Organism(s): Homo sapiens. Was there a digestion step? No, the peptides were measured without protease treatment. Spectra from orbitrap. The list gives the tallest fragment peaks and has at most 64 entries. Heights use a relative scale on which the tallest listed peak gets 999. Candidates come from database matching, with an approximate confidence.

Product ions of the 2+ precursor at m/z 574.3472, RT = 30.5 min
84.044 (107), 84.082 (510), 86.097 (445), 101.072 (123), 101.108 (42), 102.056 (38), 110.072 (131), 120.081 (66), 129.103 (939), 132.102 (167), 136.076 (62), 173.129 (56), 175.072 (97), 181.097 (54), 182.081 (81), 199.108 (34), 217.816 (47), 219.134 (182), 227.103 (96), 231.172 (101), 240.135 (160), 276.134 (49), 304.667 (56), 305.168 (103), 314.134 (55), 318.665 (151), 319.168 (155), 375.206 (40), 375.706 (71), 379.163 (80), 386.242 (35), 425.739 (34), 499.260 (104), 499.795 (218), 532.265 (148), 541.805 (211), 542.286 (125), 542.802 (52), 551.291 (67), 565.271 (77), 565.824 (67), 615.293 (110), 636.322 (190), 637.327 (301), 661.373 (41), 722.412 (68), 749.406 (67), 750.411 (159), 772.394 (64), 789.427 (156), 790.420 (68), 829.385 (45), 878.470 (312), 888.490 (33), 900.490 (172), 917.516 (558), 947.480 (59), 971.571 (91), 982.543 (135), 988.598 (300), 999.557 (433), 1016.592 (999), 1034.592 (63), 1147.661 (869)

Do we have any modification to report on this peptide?
No.

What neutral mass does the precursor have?
Using (m/z − 1.00728) × 2, the mass is 1146.680 Da.

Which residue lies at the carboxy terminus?
It is leucine or isoleucine (L/I).

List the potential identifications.
1. KEKQFQKVI	confident, 99%

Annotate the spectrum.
{"immonium E-H2O": 84.044, "immonium K-NH3": 84.082, "immonium L/I": 86.097, "immonium Q": 101.072, "a1": 101.108, "immonium E": 102.056, "immonium F": 120.081, "y1": 132.102, "y2": 231.172, "b2-H2O": 240.135, "b3": 386.242, "b8-H2O++": 499.795, "p-NH3++": 565.824, "b5": 661.373, "b6-NH3": 772.394, "b6": 789.427, "b7-NH3": 900.490, "b7": 917.516, "a8": 988.598, "b8-NH3": 999.557, "b8": 1016.592}

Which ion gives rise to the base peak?
The signal at m/z 1016.592 is annotated b8: the first 8 residues (KEKQFQKV), charge 1+.

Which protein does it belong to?
Staphylococcal nuclease domain-containing protein 1 (SND1, Q7KZF4), residues 867 to 875.